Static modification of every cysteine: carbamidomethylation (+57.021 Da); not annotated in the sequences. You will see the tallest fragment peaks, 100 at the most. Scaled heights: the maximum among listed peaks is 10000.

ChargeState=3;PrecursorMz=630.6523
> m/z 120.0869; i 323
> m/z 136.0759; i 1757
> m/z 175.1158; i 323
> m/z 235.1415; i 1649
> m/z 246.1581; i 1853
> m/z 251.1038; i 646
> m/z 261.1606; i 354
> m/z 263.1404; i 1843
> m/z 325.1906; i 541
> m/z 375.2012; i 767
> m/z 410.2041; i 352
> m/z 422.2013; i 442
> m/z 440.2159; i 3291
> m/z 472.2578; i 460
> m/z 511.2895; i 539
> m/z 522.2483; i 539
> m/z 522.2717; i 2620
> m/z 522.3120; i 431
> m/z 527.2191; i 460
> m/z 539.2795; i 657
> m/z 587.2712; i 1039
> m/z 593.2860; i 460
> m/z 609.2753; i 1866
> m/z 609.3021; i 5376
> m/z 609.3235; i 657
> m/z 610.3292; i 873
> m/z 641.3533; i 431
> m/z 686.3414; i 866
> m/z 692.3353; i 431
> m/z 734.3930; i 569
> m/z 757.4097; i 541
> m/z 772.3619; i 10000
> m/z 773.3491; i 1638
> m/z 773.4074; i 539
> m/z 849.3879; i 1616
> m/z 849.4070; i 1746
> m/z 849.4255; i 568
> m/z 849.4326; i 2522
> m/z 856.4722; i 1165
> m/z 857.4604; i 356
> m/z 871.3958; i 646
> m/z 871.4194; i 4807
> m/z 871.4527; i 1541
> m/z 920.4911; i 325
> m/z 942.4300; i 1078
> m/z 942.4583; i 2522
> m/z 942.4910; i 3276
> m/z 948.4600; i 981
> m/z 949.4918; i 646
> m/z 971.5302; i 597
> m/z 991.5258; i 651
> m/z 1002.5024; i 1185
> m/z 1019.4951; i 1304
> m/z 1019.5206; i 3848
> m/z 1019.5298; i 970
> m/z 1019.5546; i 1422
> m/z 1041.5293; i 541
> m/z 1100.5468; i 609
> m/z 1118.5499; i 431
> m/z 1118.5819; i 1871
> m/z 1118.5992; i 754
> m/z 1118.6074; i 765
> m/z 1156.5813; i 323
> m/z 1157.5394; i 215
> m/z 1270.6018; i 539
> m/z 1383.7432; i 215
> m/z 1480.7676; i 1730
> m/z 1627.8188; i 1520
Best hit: YVFPLNDVAVYSFEAR
Certainty: almost certain
Modified residues: none
Monoisotopic mass: 1888.9359 Da
Mass error: -0.5 ppm
Bond coverage: 14 of 15
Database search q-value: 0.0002
Source protein: VIT domain-containing protein (D915_010177, A0A4E0QVP0)
Neutral mass: 1888.935 Da
Residues whose order the peaks leave open: Y1-V2
Fragment ions:
ion	m/z
y1 +R	175.1158
y2 +A	246.1581
y3 +E	375.2012
y4 +F	522.2717
y5 +S	609.3021
y6 +Y	772.3619
y7 +V	871.4194
y8 +A	942.4583
y9 +V	1041.5293
y10 +D	1156.5813
y11 +N	1270.6018
y12^2 +L	692.3353
y13 +P	1480.7676
y14 +F	1627.8188
b2 +YV	263.1404
b3 +F	410.2041
b6 +PLN	734.3930
b7 +D	849.4070
b9 +VA	1019.5206
b10 +V	1118.5819
b9-NH3	1002.5024
a2	235.1415
a9	991.5258
internal-YS	251.1038
internal-PLND	440.2159
internal-FPLN	472.2578
internal-PLNDV	539.2795
imm(Y)	136.0759

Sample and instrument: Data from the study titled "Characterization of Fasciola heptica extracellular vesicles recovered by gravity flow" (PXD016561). Sample source (organism): Fasciola hepatica. Recorded for this sample: material: extracellular vesicles from excretory-secretory products; time: adult stage, 5 h culture; extract: gravity flow dialysis isolation. The digestion used trypsin.